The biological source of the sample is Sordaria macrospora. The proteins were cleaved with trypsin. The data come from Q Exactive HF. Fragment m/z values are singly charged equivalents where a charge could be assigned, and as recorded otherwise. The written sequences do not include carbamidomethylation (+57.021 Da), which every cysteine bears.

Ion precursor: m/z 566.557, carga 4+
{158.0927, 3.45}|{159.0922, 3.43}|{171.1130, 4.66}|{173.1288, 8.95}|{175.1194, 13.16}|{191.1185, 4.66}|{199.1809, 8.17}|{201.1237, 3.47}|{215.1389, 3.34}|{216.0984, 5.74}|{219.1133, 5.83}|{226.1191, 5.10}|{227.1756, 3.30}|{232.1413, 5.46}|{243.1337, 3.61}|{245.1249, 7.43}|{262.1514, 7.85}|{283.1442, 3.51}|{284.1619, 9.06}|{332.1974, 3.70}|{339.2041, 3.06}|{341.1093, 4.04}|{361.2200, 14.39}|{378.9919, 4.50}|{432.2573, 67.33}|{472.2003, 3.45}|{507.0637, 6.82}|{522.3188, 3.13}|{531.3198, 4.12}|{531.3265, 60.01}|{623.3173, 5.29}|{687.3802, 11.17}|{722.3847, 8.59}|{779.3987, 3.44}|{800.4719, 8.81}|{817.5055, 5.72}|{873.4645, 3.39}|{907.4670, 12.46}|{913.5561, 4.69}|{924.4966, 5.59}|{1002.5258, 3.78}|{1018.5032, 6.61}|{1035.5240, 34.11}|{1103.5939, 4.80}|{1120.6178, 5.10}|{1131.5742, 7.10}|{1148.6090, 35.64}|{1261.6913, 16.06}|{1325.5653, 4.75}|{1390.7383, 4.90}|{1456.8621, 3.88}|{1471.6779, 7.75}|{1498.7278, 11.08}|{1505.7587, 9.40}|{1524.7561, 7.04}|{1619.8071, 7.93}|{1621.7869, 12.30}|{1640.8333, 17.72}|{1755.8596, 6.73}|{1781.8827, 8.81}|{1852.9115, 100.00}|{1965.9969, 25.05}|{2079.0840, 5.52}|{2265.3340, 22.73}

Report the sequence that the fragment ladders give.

With a charge of 4+, the precursor at m/z 566.557 amounts to 2262.199 Da as a neutral molecule.

With water plus a proton (19.018) as the starting point, the y ladder from the C-terminus reads:
y1 175.1194: +156.1016 = R
y2 262.1514: +87.0320 = S
y3 361.2200: +99.0686 = V
y4 432.2573: +71.0373 = A
y5 531.3265: +99.0692 = V
y ion 1002.5258: +471.1993 = an unresolved gap
Intact peptide (MH+) less the final y ion: 1260.68 = an unresolved gap

From the N-terminus, the b series, with one proton (1.007) as its origin:
b ion 623.3173: +622.3100 = an unresolved gap
b ion 722.3847: +99.0674 = V
b ion 779.3987: +57.0140 = G
b ion 907.4670: +128.0683 = Q
b ion 1035.5240: +128.0570 = Q
b ion 1148.6090: +113.0850 = L/I
b ion 1261.6913: +113.0823 = L/I
b ion 1390.7383: +129.0470 = E
b ion 1505.7587: +115.0204 = D
b ion 1619.8071: +114.0484 = N

Given the precursor mass, the b ion at 1619.8071 and the y ion at 531.3265 break bonds that are 113.08 apart: L/I

The steps fix <gap 622.3100>VGQQLLEDNLVAVSR, where a mass stands for residues that they leave open. Leu and Ile weigh the same, so both are written L.

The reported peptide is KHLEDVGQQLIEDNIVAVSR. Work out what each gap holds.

622.3100 Da is KHLED, whose residues add up to 622.307.
Whole peptide: calculated 2262.197 Da, measured 2262.199.

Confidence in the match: 99%
Labelled peaks: 432.2573 = y4; 531.3265 = y5; 1148.6090 = b10; 1035.5240 = b9; 1261.6913 = b11; 361.2200 = y3; 175.1194 = y1; 907.4670 = b8; 1505.7587 = b13; 722.3847 = b6; 199.1809 = int LI-CO; 1619.8071 = b14; 262.1514 = y2; 245.1249 = y2-NH3; 1131.5742 = b10-NH3; 1018.5032 = b9-NH3; 623.3173 = b5; 1120.6178 = a10; 1390.7383 = b12; 171.1130 = int VA; 1002.5258 = y9; 243.1337 = int LE; 158.0927 = y1-NH3; 779.3987 = b7; 215.1389 = int LE-CO; 227.1756 = int LI